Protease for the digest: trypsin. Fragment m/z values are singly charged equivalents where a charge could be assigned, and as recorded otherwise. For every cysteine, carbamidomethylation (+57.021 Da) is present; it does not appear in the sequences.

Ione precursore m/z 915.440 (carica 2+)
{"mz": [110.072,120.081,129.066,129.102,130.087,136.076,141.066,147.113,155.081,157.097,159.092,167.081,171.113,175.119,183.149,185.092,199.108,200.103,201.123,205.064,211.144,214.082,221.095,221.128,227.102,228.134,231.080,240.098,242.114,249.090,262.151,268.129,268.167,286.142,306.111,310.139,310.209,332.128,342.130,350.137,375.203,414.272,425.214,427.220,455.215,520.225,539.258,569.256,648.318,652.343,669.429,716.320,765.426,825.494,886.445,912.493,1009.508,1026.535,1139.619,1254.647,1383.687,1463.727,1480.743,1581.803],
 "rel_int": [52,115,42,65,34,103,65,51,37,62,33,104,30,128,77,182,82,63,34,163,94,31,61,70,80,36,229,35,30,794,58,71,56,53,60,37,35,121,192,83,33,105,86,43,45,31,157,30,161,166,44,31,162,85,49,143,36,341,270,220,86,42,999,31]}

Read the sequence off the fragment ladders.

For precursor m/z 915.440 and charge 2+: neutral mass 1828.865 Da.

y ladder, read from the C-terminal end, beginning with water plus a proton (19.018):
y1 175.119: +156.101 = R
y2 262.151: +87.032 = S
y3 425.214: +163.063 = Y
y4 539.258: +114.044 = N
y5 652.343: +113.085 = L/I
y6 765.426: +113.083 = L/I
y7 912.493: +147.067 = F
y8 1026.535: +114.042 = N
y9 1139.619: +113.084 = L/I
y10 1254.647: +115.028 = D
y11 1383.687: +129.040 = E
y12 1480.743: +97.056 = P
y13 1581.803: +101.060 = T
The last y ion falls 248.07 short of MH+, which corresponds to a gap consistent with M(+15.99) + T

In the b series, reading runs from the N-terminus and begins at a proton (1.007):
b2 249.090: +248.083 = a gap consistent with M(+15.99) + T
b3 350.137: +101.047 = T

Result: [248.083 Da]TPEDLNFLLNYSR, incomplete where a mass is shown. Leu and Ile weigh the same, so both are written L.

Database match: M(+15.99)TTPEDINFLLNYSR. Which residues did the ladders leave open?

M(+15.99)T weighs 248.083, for the gap of 248.083.
The whole peptide comes to 1828.867 Da, against 1828.865 measured.

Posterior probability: 0.99
Identified fragments: 120.081 [imm(F)] | 136.076 [imm(Y)] | 171.113 [internal TP-28] | 175.119 [y1] | 185.092 [b2-64] | 199.108 [internal TP] | 221.095 [a2] | 227.102 [internal PE] | 228.134 [internal IN] | 231.080 [b2-18] | 249.090 [b2] | 262.151 [y2] | 286.142 [b3-64] | 332.128 [b3-18] | 342.130 [internal PED] | 350.137 [b3] | 375.203 [internal INF] | 425.214 [y3] | 455.215 [internal PEDI] | 539.258 [y4] | 569.256 [internal PEDIN] | 652.343 [y5] | 716.320 [internal PEDINF] | 765.426 [y6] | 912.493 [y7] | 1009.508 [y8-17] | 1026.535 [y8] | 1139.619 [y9] | 1254.647 [y10] | 1383.687 [y11] | 1463.727 [y12-17] | 1480.743 [y12] | 1581.803 [y13]